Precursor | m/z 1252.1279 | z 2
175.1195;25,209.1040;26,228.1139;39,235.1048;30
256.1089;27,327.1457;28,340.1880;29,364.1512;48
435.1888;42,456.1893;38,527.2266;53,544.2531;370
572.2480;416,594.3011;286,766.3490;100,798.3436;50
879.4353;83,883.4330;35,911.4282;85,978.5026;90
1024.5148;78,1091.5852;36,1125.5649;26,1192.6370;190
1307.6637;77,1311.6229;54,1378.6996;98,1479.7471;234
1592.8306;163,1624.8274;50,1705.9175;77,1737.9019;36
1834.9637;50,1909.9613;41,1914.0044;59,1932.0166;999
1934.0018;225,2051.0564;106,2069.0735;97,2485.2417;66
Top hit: YAEAHPELLTADTIVIGDTGNFR
ID confidence: very high
Next best: none in contention
Chemical formula: C111H171N29O37
Calculated monoisotopic mass: 2502.2391 Da
Precursor mass error: +0.9 ppm
Share of listed intensity explained: 89%
Bond coverage: 16 of 22
Taxon: Streptomyces rimosus
Precursor neutral mass: 2502.241 Da
Fragment annotation:
175.1195;25 y1,209.1040;26 AH internal,228.1139;39 none,235.1048;30 none
256.1089;27 none,327.1457;28 none,340.1880;29 PEL internal,364.1512;48 b3
435.1888;42 b4,456.1893;38 none,527.2266;53 none,544.2531;370 a5
572.2480;416 b5,594.3011;286 y5,766.3490;100 y7,798.3436;50 b7
879.4353;83 y8,883.4330;35 a8,911.4282;85 b8,978.5026;90 y9
1024.5148;78 b9,1091.5852;36 y10,1125.5649;26 b10,1192.6370;190 y11
1307.6637;77 y12,1311.6229;54 b12,1378.6996;98 y13,1479.7471;234 y14
1592.8306;163 y15,1624.8274;50 b15,1705.9175;77 y16,1737.9019;36 b16
1834.9637;50 y17,1909.9613;41 b18,1914.0044;59 y18-H2O,1932.0166;999 y18
1934.0018;225 none,2051.0564;106 y19-H2O,2069.0735;97 y19,2485.2417;66 none

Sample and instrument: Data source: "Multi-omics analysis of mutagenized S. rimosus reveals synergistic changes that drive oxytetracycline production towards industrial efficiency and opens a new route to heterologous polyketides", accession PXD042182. The sample was sourced from Streptomyces rimosus subsp. rimosus. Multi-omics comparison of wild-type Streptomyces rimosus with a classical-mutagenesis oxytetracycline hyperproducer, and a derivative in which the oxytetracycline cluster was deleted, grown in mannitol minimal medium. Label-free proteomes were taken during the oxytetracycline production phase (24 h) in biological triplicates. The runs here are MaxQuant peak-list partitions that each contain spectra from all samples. Recorded for this sample: material: cells. The protease here was trypsin. Data acquired on Q Exactive HF. The peak lists were processed by MaxQuant, which moves fragments of known charge to their 1+ m/z.